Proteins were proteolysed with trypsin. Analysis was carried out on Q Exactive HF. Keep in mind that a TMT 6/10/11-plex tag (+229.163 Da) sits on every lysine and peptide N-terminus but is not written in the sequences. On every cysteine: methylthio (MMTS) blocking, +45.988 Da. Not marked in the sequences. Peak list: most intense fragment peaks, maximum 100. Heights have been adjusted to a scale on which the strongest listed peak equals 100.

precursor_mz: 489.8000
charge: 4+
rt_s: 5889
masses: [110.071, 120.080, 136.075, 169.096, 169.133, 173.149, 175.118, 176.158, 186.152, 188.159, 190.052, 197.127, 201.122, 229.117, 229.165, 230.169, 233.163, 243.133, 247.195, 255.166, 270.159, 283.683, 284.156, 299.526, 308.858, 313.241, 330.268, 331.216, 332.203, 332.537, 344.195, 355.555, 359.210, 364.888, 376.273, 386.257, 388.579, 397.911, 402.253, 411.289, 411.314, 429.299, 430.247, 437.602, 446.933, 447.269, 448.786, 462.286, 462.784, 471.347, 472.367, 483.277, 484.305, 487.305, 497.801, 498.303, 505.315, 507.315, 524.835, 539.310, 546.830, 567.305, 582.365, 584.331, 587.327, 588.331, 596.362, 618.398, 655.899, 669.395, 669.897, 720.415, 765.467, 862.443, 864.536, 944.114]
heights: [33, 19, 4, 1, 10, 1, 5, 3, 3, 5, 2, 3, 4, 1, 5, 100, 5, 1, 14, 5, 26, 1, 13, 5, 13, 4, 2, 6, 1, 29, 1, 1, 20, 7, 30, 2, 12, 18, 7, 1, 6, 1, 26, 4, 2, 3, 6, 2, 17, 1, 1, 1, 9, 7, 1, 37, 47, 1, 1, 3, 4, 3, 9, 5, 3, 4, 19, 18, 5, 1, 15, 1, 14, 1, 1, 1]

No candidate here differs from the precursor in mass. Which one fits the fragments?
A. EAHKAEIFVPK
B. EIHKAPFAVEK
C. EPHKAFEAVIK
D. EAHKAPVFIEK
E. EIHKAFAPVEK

Answer: D (EAHKAPVFIEK). In terms of matched b and y ions, the counts are 9 for A, 3 for B, 2 for C, 19 for D and 3 for E.

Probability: 0.99
Peak assignments: Imm-H (110.071), Imm-F (120.080), int. AP (169.096), int. PV-CO (169.133), int. PV (197.127), cleaved tag (230.169), int. IE (243.133), b3^2 (284.156), b4^3 (308.858), a1 (331.216), b5^3 (332.537), int. PVF (344.195), b1 (359.210), b6^3 (364.888), y1 (376.273), b7^3 (397.911), a2 (402.253), int. KA (429.299), b2 (430.247), b8^3 (446.933), b4^2 (462.784), y2-H2O (487.305), b5^2 (498.303), y2 (505.315), a3 (539.310), b6^2 (546.830), b3 (567.305), b7^2 (596.362), y3 (618.398), b8^2 (669.897), y4 (765.467), y5 (864.536)